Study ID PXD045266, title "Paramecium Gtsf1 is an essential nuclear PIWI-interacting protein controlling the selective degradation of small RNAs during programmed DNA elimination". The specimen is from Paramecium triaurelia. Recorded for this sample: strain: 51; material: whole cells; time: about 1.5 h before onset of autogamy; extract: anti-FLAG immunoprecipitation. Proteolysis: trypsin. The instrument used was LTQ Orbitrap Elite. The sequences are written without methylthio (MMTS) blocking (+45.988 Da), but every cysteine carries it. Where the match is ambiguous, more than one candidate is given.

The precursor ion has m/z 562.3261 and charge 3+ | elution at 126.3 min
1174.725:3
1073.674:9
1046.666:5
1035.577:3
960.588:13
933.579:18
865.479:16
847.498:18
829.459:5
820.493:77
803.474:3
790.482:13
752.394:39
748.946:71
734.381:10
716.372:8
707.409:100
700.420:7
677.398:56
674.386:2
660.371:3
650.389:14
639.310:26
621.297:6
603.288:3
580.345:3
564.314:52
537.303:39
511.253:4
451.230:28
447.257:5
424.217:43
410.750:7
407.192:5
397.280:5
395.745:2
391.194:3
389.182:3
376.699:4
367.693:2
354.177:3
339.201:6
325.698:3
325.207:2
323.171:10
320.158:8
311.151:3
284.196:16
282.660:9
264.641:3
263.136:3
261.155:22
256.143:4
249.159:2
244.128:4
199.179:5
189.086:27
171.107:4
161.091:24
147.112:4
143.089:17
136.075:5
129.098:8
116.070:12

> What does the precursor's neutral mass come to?
It is 1683.956 Da, since (m/z − 1.00728) × 3 gives that value.

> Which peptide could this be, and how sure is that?
STPPQQLILGIIYNK
Confidence in the match: confident

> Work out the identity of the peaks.
Y immonium at 136.075, y1 at 147.112, a2 at 161.091, b2 at 189.086, y2-NH3 at 244.128, y2 at 261.155, int ILG at 284.196, int PPQ at 323.171, y5^2+ at 325.698, int PQQ at 354.177, int LILG at 397.280, y3-NH3 at 407.192, y7^2+ at 410.750, y3 at 424.217, int GIIY at 447.257, int PPQQ at 451.230, b5 at 511.253, y4 at 537.303, int PPQQL at 564.314, int PQQLI at 580.345, b6-H2O at 621.297, b6 at 639.310, y5 at 650.389, int PPQQLI at 677.398, y12^2+ at 700.420, y6 at 707.409, b7-H2O at 734.381, y13^2+ at 748.946, b7 at 752.394, y7-NH3 at 803.474, y7 at 820.493, b8 at 865.479, y8 at 933.579, b10 at 1035.577, y9 at 1046.666, y10 at 1174.725

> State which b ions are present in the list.
b2, b5, b6, b7, b8 and b10.

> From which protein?
Uncharacterized protein (POCTA_138.1.T0710179, A0A8S1VPL6, Paramecium octaurelia), residues 384 to 398 (other genes whose proteins hold it: 3).